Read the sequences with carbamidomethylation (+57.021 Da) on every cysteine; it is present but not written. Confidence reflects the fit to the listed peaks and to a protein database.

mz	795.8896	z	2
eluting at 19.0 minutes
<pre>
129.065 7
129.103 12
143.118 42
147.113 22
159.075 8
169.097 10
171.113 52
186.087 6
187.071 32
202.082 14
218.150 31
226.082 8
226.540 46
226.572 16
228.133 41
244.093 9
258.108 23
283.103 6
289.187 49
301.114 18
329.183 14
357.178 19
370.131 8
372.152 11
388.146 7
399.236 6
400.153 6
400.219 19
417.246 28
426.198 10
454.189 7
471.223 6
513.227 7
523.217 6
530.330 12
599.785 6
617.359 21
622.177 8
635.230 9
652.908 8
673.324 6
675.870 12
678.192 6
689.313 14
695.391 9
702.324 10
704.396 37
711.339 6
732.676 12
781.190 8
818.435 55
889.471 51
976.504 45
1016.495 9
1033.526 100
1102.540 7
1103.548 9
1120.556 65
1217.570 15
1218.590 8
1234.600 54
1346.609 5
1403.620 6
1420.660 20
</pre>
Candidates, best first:
* VAGENSGSANSSLQAAK	confident, 99%
Bond coverage: 15 of 16
Species: Fervidobacterium changbaicum
Termini: one end was not made by the enzyme
Residues whose order the peaks leave open: V1-A2
Annotated peaks: {"147.113": "y1+", "218.150": "y2+", "289.187": "y3+", "417.246": "y4+", "530.330": "y5+", "617.359": "y6+", "704.396": "y7+", "818.435": "y8+", "889.471": "y9+", "976.504": "y10+", "1033.526": "y11+", "1120.556": "y12+", "1234.600": "y13+", "1420.660": "y15+", "171.113": "b2+", "228.133": "b3+", "357.178": "b4+", "471.223": "b5+", "129.103": "y1-H2O+", "399.236": "y4-H2O+", "400.219": "y4-NH3+", "1016.495": "y11-NH3+", "1102.540": "y12-H2O+", "1217.570": "y13-NH3+", "1346.609": "y14-NH3+", "673.324": "y14-H2O++", "702.324": "y15-NH3++", "454.189": "b5-NH3+", "143.118": "a2+", "329.183": "a4+", "129.065": "int AG", "159.075": "int SA", "186.087": "int AN", "187.071": "int GE", "202.082": "int NS", "226.082": "int EN-H2O", "244.093": "int EN", "258.108": "int AGE", "283.103": "int GEN-H2O", "301.114": "int GEN", "372.152": "int AGEN", "388.146": "int GENS", "1103.548": "y12-H2O+ iso1"}

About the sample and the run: The biological source of the sample is Fervidobacterium changbaicum. Bead-beating protein extraction, short SDS-PAGE migration, single band excision, cysteine alkylation, trypsin digestion; Exploris 480 data-dependent acquisition, label-free spectral counting. Sample details: strain: CBS-1; genome: CP026721. For digestion, trypsin was used. The data come from Orbitrap Exploris 480.